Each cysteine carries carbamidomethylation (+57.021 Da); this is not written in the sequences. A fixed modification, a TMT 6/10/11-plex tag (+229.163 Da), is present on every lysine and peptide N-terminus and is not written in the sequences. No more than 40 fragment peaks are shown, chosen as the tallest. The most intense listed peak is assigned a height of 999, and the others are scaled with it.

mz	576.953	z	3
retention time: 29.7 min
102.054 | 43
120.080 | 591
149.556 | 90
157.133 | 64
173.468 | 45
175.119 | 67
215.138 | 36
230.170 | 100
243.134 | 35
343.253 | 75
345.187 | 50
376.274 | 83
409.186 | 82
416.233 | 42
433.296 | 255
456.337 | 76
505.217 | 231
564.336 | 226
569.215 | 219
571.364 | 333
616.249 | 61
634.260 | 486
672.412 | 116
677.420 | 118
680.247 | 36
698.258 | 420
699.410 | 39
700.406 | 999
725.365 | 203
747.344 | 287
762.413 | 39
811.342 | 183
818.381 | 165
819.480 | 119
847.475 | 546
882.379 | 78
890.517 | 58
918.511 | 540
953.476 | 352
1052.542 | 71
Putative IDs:
#1 ILDEFAIECSM[Oxidation]R (99%)
PTMs: oxidation on M11 | Elemental formula: C71[13C]4H122N17[15N]O24S2 | Monoisotopic mass: 1727.8425 Da | Explained intensity: 78% | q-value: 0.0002 | Protein match: Metalloendopeptidase-like protein (CTHT_0036690, G0S7K9) | Position in protein: 97-108 | Species: Chaetomium thermophilum | Neutral mass: 1727.837 Da | Residues the ladder does not order: S10-M11
Explained peaks: 102.054 -> immonium E, 120.080 -> immonium F, 175.119 -> y1+, 215.138 -> internal IE-CO, 230.170 -> intact tag, 243.134 -> internal IE, 343.253 -> b1+, 345.187 -> y3-CH4SO+, 409.186 -> y3+, 456.337 -> b2+, 505.217 -> y4-CH4SO+, 569.215 -> y4+, 571.364 -> b3+, 634.260 -> y5-CH4SO+, 672.412 -> a4+, 680.247 -> y5-H2O+, 698.258 -> y5+, 700.406 -> b4+, 747.344 -> y6-CH4SO+, 811.342 -> y6+, 818.381 -> y7-CH4SO+, 819.480 -> a5+, 847.475 -> b5+, 882.379 -> y7+, 890.517 -> a6+, 918.511 -> b6+

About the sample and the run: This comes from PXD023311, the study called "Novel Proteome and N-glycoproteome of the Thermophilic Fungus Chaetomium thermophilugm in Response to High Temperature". Sample species: Thermochaetoides thermophila. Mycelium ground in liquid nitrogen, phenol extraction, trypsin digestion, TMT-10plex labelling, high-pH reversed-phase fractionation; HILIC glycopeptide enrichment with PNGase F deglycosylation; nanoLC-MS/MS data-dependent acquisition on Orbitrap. Sample details: strain: CGMCC 3.17990; material: mycelium; medium: CCM medium; time: 3 days growth; temperature: 30, 50 and 55 °C mixed in one TMT set; fraction: 14. Cleavage enzyme: trypsin. Run on Q Exactive Plus, fragmented with HCD.